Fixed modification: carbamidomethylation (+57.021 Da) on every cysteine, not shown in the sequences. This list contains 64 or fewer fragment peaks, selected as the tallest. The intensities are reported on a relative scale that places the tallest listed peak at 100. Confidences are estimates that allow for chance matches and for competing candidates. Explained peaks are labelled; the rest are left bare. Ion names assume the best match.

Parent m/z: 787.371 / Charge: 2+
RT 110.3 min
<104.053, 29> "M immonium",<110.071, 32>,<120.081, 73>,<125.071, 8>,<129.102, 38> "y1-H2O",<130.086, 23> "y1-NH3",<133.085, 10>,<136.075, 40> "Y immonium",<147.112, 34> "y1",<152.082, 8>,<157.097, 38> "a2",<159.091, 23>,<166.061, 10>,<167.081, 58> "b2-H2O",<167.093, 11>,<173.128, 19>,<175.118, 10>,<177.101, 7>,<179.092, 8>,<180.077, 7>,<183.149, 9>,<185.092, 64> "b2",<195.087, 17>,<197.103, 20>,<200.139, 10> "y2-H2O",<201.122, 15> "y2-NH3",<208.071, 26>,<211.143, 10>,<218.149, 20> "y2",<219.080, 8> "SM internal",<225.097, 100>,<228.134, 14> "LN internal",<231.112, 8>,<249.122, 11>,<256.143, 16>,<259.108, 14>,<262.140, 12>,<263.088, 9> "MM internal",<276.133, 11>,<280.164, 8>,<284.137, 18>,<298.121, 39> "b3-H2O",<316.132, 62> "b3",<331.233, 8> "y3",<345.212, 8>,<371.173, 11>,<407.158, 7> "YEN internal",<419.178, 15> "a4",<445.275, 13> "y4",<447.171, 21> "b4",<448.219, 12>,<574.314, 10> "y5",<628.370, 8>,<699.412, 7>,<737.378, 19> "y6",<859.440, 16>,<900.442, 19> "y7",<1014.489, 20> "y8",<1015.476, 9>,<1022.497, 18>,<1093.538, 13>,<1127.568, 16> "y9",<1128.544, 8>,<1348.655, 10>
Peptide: PSMMLNYYENLAK (0.99)
Molecular formula: C70H108N16O21S2; Monoisotopic mass: 1572.7316 Da; Backbone bonds with an ion: 11 of 12; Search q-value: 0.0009; From protein: Translation initiation factor eIF3 core subunit A (DASC09_051880, A0AAV5QSH3); Measured neutral mass: 1572.727 Da

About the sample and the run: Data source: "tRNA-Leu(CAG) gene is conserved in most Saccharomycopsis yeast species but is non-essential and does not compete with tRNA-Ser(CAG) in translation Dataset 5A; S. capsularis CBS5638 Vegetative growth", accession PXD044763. Sample organism: Saccharomycopsis capsularis. Sample conditions: strain: CBS5638; material: cells; time: 3 days (vegetative growth); medium: YPD agar. Digestion: trypsin. Instrument used: Q Exactive. Fragmentation used: HCD.